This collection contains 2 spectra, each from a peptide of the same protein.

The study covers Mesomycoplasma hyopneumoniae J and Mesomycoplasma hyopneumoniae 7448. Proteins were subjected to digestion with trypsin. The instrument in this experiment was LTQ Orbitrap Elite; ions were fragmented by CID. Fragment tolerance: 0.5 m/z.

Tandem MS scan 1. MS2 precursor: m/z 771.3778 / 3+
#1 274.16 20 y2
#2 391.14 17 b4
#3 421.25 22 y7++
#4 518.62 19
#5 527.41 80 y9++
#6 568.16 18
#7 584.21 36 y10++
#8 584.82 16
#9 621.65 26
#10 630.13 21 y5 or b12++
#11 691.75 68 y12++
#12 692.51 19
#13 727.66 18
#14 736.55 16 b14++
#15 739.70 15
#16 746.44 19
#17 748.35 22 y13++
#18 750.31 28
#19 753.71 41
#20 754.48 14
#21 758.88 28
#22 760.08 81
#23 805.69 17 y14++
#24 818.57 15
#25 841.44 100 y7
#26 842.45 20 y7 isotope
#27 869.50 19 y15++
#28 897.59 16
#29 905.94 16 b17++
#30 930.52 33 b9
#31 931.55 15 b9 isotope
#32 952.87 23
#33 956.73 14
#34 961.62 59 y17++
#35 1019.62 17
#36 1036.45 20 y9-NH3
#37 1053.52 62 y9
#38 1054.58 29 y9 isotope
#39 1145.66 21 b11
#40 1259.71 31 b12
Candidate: TTTSPSQNLSQNPDPNQIDVR, probability 99%

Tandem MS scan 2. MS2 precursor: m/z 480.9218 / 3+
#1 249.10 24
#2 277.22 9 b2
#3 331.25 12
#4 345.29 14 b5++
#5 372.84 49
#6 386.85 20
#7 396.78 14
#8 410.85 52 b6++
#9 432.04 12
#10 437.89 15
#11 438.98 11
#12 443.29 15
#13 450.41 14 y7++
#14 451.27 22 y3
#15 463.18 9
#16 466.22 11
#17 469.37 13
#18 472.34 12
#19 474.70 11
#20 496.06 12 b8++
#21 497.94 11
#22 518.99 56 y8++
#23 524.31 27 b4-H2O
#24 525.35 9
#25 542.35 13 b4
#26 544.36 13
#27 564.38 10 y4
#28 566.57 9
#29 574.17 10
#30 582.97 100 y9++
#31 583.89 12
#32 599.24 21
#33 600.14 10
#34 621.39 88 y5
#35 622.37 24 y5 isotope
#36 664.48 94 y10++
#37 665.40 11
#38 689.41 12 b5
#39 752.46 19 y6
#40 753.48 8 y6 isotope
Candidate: LYKHFMGLFRE, probability 99%

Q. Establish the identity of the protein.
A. PB1 domain-containing protein (MHJ_0662, Q4A926, Mesomycoplasma hyopneumoniae).

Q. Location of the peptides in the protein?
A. TTTSPSQNLSQNPDPNQIDVR (1075-1095), LYKHFMGLFRE (1191-1201).

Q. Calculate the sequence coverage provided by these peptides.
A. covered=32; length=1201 residues; coverage=3%